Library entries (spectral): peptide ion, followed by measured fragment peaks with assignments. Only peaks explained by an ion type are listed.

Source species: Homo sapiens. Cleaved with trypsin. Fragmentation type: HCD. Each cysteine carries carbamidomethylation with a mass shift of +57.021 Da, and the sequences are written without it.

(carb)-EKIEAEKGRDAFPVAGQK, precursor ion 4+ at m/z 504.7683
productMz: 120.080, int: 17, ion: immonium F
productMz: 129.102, int: 100, ion: y1-H2O
productMz: 130.086, int: 15, ion: y1-NH3
productMz: 147.113, int: 29, ion: y1
productMz: 199.108, int: 8, ion: b3-NH3 2+
productMz: 257.160, int: 10, ion: y2-H2O
productMz: 258.144, int: 21, ion: y2-NH3
productMz: 300.178, int: 31, ion: y6 2+
productMz: 332.192, int: 28, ion: y3
productMz: 353.217, int: 11, ion: KIE-H2O internal
productMz: 371.226, int: 10, ion: KIE internal
productMz: 386.203, int: 9, ion: y4-NH3
productMz: 403.229, int: 88, ion: y4
productMz: 458.230, int: 9, ion: y9-NH3 2+
productMz: 502.296, int: 29, ion: y5
productMz: 573.306, int: 10, ion: y11 2+
productMz: 599.349, int: 37, ion: y6
productMz: 614.318, int: 9, ion: b5
productMz: 635.820, int: 7, ion: b11 2+
productMz: 637.352, int: 12, ion: y12 2+
productMz: 700.841, int: 11, ion: b12-NH3 2+
productMz: 709.355, int: 21, ion: b12 2+
productMz: 737.390, int: 9, ion: y14 2+
productMz: 801.911, int: 9, ion: y15 2+
ID confidence: high